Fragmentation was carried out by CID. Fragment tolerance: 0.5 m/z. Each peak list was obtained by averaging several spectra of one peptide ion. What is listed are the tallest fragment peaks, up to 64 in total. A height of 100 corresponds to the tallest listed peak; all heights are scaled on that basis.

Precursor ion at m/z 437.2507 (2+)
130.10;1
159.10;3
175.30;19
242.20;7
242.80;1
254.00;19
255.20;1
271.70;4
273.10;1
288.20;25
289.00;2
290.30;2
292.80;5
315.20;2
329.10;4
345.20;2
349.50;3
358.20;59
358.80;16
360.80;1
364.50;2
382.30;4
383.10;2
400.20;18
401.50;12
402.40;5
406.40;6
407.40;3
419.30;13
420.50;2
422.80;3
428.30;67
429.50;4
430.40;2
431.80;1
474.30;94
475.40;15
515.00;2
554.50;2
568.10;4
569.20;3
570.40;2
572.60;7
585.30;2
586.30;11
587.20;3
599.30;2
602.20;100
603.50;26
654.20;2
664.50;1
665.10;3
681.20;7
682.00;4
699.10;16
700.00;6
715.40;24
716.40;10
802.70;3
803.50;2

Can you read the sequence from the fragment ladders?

A precursor at m/z 437.2507 with charge 2+ means a neutral mass of 872.487 Da.

y ladder, read from the C-terminal end, beginning with water plus a proton (19.018):
y1 175.30: +156.28 = R
y2 288.20: +112.90 = L/I
y3 474.30: +186.10 = W
y4 602.20: +127.90 = K/Q
y5 715.40: +113.20 = L/I
Step from the final y ion to the whole peptide (MH+): 158.09 = a gap that could be A + S, or G + T

b ladder as read from the N-terminus, with a proton (1.007) as the base:
b? 400.20: +399.19 = a gap, not read here
b? 586.30: +186.10 = W
From the end of the b ladder to the whole peptide (MH+, less water): 269.18 = a gap that could be L/I + R

Reading, N- to C-terminus: <158.09>L(K/Q)WLR (unresolved stretches are given as masses). Mass does not tell L from I, so L stands for either.

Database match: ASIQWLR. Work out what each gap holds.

158.09 = AS (calculated 158.069)
Calculated mass 872.487 Da; observed 872.487 Da.

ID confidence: 0.99
Peak labels: 175.30 y1, 254.00 b3-H2O, 288.20 y2, 358.20 y5²⁺, 382.30 b4-H2O, 400.20 b4, 428.30 prec-H2O²⁺, 474.30 y3, 475.40 y3 13C, 585.30 y4-NH3, 586.30 b5, 587.20 b5 13C, 602.20 y4, 715.40 y5, 716.40 y5 13C